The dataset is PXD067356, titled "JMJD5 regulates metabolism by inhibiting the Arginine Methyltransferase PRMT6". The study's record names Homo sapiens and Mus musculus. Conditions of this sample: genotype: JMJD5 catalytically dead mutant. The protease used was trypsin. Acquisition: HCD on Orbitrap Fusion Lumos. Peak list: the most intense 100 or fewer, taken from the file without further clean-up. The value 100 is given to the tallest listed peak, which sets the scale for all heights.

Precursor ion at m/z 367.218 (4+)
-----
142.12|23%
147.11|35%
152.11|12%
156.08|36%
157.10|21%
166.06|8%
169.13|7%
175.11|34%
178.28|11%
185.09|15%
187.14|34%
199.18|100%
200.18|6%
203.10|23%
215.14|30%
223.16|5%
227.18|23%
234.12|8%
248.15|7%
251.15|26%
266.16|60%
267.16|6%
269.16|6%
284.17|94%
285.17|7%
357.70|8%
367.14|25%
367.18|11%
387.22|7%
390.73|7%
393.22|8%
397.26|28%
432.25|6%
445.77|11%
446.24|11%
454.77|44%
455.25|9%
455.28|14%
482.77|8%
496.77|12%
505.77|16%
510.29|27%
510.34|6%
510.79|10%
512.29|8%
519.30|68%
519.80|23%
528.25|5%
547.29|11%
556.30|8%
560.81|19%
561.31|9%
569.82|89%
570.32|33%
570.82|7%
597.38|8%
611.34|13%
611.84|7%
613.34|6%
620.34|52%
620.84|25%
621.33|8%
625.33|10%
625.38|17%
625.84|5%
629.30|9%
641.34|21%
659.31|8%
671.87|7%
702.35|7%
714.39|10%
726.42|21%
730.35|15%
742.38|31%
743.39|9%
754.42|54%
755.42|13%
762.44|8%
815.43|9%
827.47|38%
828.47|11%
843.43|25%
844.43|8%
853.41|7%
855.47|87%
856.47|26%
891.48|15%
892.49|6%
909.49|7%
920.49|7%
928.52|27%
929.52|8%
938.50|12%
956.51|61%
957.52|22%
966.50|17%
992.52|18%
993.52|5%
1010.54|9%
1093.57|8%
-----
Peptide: ILTTEGRNALIHK [secure]
Modified residues: none | Calculated monoisotopic mass: 1464.8413 Da | Observed mass: 1464.843 Da
Annotation: 147.11 y1, 175.11 int(TT-CO), 185.09 int(TT-H2O), 187.14 int(LT-CO), 199.18 a2, 200.18 a2 13C, 203.10 int(TT), 215.14 int(LT), 223.16 int(IH-CO), 227.18 b2, 251.15 int(IH), 266.16 y2-H2O, 267.16 y2-H2O 13C, 284.17 y2, 285.17 y2 13C, 397.26 y3, 454.77 y8²⁺, 455.28 y8²⁺ 13C, 510.29 y9-H2O²⁺, 510.34 y4, 510.79 y9-H2O²⁺ 13C, 519.30 y9²⁺, 519.80 y9²⁺ 13C, 560.81 y10-H2O²⁺, 561.31 y10-NH3²⁺, 569.82 y10²⁺, 570.32 y10²⁺ 13C, 570.82 y10²⁺ 13C2, 611.34 y11-H2O²⁺, 611.84 y11-H2O²⁺ 13C, 620.34 y11²⁺, 620.84 y11²⁺ 13C, 928.52 a9, 929.52 a9 13C, 938.50 b9-H2O, 956.51 b9, 957.52 b9 13C